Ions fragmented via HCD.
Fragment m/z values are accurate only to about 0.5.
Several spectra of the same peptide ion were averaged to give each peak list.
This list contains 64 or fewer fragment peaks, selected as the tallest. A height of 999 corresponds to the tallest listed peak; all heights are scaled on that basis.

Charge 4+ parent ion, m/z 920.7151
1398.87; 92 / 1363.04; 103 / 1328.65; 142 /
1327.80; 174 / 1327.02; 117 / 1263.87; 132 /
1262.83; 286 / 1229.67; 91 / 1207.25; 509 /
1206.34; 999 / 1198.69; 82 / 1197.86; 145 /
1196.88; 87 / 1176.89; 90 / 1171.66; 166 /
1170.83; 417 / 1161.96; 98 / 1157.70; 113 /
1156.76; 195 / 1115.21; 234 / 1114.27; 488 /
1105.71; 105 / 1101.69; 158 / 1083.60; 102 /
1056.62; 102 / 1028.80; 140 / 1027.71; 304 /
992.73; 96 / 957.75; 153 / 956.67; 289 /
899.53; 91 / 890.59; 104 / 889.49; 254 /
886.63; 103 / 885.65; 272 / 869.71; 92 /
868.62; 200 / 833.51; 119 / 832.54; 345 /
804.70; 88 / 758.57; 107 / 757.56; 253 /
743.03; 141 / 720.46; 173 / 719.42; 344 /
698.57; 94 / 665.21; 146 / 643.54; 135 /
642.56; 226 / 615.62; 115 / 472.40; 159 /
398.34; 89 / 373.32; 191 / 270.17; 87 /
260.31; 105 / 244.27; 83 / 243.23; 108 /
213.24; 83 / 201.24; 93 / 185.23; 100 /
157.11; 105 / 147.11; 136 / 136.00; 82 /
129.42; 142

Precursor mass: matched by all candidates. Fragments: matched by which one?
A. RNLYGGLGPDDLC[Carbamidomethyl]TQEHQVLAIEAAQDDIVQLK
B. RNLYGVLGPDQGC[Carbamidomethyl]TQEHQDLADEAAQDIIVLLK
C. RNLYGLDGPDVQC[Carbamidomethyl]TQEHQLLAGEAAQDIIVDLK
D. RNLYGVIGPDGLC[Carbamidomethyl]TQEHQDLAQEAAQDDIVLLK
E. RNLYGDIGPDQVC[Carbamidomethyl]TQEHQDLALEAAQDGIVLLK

Answer: E

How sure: 99%
Explained peaks: 147.11 = y1 | 260.31 = y2 | 373.32 = y3 | 472.40 = y4 | 642.56 = y6 | 757.56 = y7 | 885.65 = y8 | 956.67 = y9 | 1027.71 = y10 | 1156.76 = y11 | 1176.89 = y21²⁺ | 719.42 = b6 | 832.54 = b7 | 889.49 = b8 | 1101.69 = b10 | 1229.67 = b11 | 615.62 = b11²⁺ | 665.21 = b12²⁺ | 992.73 = b17²⁺ | 1056.62 = b18²⁺ | 1114.27 = b19²⁺ | 1170.83 = b20²⁺ | 1206.34 = b21²⁺ | 1262.83 = b22²⁺ | 1363.04 = b24²⁺ | 868.62 = y8-NH3 | 1083.60 = b10-H2O | 243.23 = a2 or y2-NH3 | 720.46 = b6 13C | 758.57 = y7 13C | 833.51 = b7 13C | 869.71 = y8-NH3 13C | 886.63 = y8 13C | 890.59 = b8 13C | 957.75 = y9 13C | 1028.80 = y10 13C | 1157.70 = y11 13C